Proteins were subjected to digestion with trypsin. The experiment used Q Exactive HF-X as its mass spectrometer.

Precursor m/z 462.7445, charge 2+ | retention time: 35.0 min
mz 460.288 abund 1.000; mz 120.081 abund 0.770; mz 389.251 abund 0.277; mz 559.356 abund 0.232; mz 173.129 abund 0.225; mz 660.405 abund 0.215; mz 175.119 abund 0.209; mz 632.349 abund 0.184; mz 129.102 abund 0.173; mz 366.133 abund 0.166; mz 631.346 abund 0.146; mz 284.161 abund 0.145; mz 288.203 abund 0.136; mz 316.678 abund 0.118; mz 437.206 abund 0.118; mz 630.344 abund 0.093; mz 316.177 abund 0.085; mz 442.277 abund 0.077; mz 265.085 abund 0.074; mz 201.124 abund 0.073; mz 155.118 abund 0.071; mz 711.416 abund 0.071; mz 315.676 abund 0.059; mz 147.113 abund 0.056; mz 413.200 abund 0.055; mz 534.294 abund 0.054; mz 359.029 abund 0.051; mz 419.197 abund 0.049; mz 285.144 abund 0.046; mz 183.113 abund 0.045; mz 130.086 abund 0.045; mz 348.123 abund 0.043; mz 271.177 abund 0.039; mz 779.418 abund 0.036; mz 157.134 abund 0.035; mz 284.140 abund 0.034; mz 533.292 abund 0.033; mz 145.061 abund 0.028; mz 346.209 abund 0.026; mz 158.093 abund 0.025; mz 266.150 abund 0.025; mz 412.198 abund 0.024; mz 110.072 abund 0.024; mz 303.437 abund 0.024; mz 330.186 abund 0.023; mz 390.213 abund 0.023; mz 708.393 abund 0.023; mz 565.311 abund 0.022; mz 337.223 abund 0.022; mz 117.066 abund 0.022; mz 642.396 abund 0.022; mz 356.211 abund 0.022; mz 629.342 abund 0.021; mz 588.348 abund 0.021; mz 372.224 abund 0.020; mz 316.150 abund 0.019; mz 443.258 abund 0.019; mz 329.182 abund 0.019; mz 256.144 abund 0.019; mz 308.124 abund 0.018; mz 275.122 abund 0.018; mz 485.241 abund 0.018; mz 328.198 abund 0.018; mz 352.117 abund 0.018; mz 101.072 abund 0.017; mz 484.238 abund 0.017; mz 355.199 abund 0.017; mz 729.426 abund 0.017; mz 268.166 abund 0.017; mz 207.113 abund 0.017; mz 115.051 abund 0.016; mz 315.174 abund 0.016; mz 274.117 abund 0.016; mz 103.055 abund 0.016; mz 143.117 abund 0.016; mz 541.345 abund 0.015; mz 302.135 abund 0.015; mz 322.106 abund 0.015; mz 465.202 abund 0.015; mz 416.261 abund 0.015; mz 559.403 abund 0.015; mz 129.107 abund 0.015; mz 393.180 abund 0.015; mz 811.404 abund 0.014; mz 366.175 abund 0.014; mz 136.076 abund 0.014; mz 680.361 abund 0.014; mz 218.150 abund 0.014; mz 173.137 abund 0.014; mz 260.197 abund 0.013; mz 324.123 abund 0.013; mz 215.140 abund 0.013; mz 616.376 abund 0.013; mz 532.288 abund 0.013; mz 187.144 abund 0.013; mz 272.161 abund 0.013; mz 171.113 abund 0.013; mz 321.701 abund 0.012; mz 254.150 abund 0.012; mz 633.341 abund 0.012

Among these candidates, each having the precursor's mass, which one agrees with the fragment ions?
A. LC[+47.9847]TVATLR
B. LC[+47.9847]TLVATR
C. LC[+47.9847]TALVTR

A
Match counts for b and y ions: 10 for A, 6 for B and 6 for C.

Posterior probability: 0.90
Ion assignments:
143.12	internal VA-CO
158.09	y1-NH3
171.11	internal VA
173.13	internal TV-CO
175.12	y1
183.11	internal TV-H2O
187.14	internal TL-CO
201.12	internal TV
215.14	internal TL
254.15	internal TVA-H2O
265.09	b2
271.18	y2-NH3
272.16	internal TVA
288.20	y2
321.70	y6-H2O++
348.12	b3-H2O
352.12	internal C[+47.9847]TV
366.13	b3
372.22	y3-NH3
389.25	y3
437.21	a4
442.28	y4-H2O
443.26	y4-NH3
460.29	y4
465.20	b4
541.35	y5-H2O
559.36	y5
642.40	y6-H2O
660.41	y6
811.40	y7